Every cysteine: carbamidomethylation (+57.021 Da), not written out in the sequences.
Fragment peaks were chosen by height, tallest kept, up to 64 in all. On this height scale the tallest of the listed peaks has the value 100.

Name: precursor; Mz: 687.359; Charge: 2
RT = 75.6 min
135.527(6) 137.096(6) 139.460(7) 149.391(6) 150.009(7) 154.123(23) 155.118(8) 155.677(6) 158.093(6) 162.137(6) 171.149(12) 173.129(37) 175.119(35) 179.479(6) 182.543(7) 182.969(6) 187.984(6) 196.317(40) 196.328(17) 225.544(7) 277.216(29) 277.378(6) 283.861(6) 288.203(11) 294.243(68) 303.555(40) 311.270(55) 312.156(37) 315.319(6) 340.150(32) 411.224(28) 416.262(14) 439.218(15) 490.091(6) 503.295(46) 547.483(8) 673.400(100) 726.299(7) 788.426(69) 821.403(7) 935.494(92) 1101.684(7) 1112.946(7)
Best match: (-17.03)-QDIVFDGISQIR (confidence 0.99)
PTMs: cyclisation to pyroglutamate on the N-terminus
Formula: C61H96N16O20
Theoretical neutral mass: 1372.6987 Da
Intensity explained: 51%
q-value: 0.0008
Precursor neutral mass: 1372.703 Da
Fragment annotation: 158.093: y1-NH3, 175.119: y1, 288.203: y2, 312.156: a3, 340.150: b3, 411.224: a4, 416.262: y3, 439.218: b4, 503.295: y4, 673.400: y6, 788.426: y7, 935.494: y8

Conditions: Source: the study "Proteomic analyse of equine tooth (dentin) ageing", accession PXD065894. This one is from Equus caballus. Sample details: material: dentin. The peptides result from digestion with trypsin. Acquisition was done on Q Exactive HF.